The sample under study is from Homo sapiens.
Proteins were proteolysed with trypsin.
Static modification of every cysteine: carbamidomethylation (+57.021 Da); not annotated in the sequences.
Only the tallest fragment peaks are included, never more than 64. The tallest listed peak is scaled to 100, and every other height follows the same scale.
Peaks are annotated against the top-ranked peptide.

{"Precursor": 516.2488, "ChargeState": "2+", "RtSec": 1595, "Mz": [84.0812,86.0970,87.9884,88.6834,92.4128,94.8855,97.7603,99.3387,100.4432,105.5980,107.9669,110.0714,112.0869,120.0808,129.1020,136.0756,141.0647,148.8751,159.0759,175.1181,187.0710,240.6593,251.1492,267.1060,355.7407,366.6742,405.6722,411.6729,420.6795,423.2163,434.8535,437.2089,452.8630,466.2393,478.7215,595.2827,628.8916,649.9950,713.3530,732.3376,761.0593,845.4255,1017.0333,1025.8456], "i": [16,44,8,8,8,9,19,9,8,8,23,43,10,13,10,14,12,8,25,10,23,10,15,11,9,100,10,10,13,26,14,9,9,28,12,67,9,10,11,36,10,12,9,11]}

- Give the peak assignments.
  y1	175.1181
y3	466.2393
y4	595.2827
y5	732.3376
y5^2+	366.6742
y6	845.4255
y6^2+	423.2163
b2	187.0710
b4	437.2089
b7-NH3^2+	420.6795
a2	159.0759
int(LH)	251.1492
int(HE)	267.1060
imm. L/I	86.0970
imm. H	110.0714
imm. R-NH3	112.0869
imm. Y	136.0756

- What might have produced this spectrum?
  GELHEQYR
Confidence in the match: 99%
Next best: n/a

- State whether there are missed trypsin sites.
  None present.

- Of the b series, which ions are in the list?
  b2 and b4.